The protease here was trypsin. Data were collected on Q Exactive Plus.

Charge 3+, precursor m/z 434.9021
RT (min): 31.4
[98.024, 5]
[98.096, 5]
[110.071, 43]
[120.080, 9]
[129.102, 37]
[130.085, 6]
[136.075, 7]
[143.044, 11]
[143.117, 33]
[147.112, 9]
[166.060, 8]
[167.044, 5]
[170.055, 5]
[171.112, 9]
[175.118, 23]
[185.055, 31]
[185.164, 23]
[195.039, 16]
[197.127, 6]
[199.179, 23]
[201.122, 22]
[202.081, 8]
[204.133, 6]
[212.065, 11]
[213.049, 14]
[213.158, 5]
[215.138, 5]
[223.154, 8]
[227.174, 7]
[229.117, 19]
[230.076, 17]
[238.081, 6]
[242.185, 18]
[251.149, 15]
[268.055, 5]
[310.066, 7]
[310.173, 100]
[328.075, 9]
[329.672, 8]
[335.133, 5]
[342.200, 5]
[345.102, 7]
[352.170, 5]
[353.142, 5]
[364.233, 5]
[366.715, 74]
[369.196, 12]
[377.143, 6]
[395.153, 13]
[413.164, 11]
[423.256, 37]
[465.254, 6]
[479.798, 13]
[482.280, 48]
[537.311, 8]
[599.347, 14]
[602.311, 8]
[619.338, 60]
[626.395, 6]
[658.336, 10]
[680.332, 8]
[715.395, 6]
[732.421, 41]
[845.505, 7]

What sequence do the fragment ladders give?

The precursor at m/z 434.9021, charge 3+, has a neutral mass of 1301.684 Da.

y ladder (C-terminus first), start = water + proton (19.018):
y1 175.118: +156.100 = R
y2 369.196: +194.078 = H(+57.02)
y3 482.280: +113.084 = L/I
y4 619.338: +137.058 = H
y5 732.421: +113.083 = L/I
y6 845.505: +113.084 = L/I
Whole peptide (MH+) minus the last y ion: 457.19 = a gap, not read here

b series read N-terminus first; origin at a proton (1.007):
b2 230.076: +229.069 = a mass that would fit D + N
b3 345.102: +115.026 = D

Between the cleavages of b 345.102 and y 845.505, by the precursor mass: 113.09 = L/I

Result: [gap 229.069]DLLLHLH(cam)R, incomplete where a mass is shown. I and L are not distinguished.

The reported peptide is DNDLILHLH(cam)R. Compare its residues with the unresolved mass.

229.069 Da is DN, whose residues add up to 229.070.
Its calculated mass is 1301.684 Da, and the precursor gives 1301.684.

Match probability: 90%
What each peak is: 175.12: y(1); 369.20: y(2); 482.28: y(3); 619.34: y(4); 310.17: y(4)++; 732.42: y(5); 366.72: y(5)++; 845.51: y(6); 423.26: y(6)++; 479.80: y(7)++; 537.31: y(8)++; 230.08: b(2); 345.10: b(3); 352.17: y(2)-NH3; 465.25: y(3)-NH3; 602.31: y(4)-NH3; 715.40: y(5)-NH3; 212.07: b(2)-H2O; 213.05: b(2)-NH3; 328.08: b(3)-NH3; 202.08: a(2); 199.18: int LI-CO; 201.12: int DL-CO; 223.15: int LH-CO; 227.17: int LI; 229.12: int DL; 251.15: int LH; 342.20: int DLI; 364.23: int ILH; 110.07: immonium H